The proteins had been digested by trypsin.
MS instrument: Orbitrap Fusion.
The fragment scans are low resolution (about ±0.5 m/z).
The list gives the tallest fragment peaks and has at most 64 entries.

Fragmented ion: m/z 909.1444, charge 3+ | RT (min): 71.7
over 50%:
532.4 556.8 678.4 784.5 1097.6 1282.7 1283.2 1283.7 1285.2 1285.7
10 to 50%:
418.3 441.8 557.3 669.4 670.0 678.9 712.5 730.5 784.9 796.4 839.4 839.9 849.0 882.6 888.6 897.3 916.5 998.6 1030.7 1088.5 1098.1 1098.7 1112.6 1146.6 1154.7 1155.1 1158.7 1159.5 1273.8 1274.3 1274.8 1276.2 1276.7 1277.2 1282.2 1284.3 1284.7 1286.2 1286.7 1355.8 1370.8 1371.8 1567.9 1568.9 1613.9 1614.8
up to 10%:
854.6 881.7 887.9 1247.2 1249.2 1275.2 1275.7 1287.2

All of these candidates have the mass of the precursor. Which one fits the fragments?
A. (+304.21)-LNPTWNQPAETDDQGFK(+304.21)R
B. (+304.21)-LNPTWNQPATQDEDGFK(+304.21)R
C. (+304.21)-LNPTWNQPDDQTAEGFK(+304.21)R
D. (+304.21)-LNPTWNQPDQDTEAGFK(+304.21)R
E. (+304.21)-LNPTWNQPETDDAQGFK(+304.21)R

Best fit: D
The b and y ion matches total 12 for A, 12 for B, 18 for C, 20 for D and 12 for E.

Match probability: 0.99
Marked peaks:
- y5, 882.6
- y5++, 441.8
- y7, 1112.6
- y7++, 556.8
- y9, 1355.8
- y9++, 678.4
- y11, 1567.9
- y11++, 784.5
- y14++, 998.6
- y16++, 1097.6
- y17++, 1154.7
- b1, 418.3
- b2, 532.4
- b4, 730.5
- b5, 916.5
- b6, 1030.7
- b7, 1158.7
- b9, 1370.8
- b11, 1613.9
- b17++, 1276.2
- y9-H2O++, 669.4
- b4-H2O, 712.5
- a5, 888.6
- b7 isotope, 1159.5
- b9 isotope, 1371.8
- y11 isotope, 1568.9
- b11 isotope, 1614.8